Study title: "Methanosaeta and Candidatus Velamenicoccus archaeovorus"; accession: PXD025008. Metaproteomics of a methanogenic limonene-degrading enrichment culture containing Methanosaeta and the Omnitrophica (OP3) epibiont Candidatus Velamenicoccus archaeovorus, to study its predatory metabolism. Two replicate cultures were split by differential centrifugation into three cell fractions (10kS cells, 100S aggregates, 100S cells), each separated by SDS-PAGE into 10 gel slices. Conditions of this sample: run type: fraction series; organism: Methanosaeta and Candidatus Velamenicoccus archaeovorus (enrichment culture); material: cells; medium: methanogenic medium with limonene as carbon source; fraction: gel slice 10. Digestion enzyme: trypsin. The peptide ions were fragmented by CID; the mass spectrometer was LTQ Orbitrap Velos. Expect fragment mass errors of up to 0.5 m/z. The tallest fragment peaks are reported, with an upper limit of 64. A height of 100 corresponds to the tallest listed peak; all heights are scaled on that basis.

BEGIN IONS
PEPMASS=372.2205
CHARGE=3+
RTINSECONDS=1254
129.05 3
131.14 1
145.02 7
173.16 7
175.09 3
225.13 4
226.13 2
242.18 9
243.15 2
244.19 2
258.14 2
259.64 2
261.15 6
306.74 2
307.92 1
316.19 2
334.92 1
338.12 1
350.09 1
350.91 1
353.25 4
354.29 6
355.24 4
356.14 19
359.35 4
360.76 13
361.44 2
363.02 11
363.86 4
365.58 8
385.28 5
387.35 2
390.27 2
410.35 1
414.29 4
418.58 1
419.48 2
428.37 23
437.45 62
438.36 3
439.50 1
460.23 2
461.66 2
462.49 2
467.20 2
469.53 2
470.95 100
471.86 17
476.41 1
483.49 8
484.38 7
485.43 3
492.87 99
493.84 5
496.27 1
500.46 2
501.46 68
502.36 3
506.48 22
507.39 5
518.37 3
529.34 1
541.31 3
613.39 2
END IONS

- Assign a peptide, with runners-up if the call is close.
  LQELIKENK
Match confidence: 99%

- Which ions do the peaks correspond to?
  242.18  b2
259.64  y4^2
261.15  y2
363.02  b6^2
437.45  y7^2
501.46  y8^2
518.37  y4

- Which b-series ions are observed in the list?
  b2 and b6.

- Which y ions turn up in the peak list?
  y2, y4, y7 and y8.

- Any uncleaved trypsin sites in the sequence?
  Total missed: 1 (after K6).

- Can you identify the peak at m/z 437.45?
  The peak at m/z 437.45 is y7^2: the last 7 residues (ELIKENK), charge 2+.